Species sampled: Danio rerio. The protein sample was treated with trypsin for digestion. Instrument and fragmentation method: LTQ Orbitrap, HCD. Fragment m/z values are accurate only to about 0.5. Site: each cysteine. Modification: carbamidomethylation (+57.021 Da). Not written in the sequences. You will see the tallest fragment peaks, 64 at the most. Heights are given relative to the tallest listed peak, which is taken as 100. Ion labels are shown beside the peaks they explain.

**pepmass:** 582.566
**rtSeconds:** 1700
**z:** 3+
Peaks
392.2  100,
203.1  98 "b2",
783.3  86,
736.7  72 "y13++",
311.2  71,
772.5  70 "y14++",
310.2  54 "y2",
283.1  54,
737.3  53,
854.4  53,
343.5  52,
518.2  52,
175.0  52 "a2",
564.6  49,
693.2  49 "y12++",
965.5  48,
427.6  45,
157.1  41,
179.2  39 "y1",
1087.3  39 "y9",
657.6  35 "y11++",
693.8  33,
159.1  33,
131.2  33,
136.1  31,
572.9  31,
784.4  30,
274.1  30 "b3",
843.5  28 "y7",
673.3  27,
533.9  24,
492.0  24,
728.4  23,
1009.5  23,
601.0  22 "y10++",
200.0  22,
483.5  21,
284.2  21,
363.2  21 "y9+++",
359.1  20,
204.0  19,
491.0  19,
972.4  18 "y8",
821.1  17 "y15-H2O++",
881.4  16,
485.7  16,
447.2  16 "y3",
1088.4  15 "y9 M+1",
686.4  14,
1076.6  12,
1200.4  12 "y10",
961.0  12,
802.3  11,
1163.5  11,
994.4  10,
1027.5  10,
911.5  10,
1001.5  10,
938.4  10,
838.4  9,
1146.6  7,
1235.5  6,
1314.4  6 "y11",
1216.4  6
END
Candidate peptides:
1. SDASANLDEHTASHMC - firm, 99%
Modifications: only the fixed ones | Formula: C67H104N22O29S2 | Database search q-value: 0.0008 | Protein: Apolipoprotein Bb, tandem duplicate 1 isoform X1 (apobb.1, A0A8M2B7H0) | Species: Danio rerio | Specificity: one end was not made by the enzyme | Residues the ladder does not order: S1-D2, H10-S13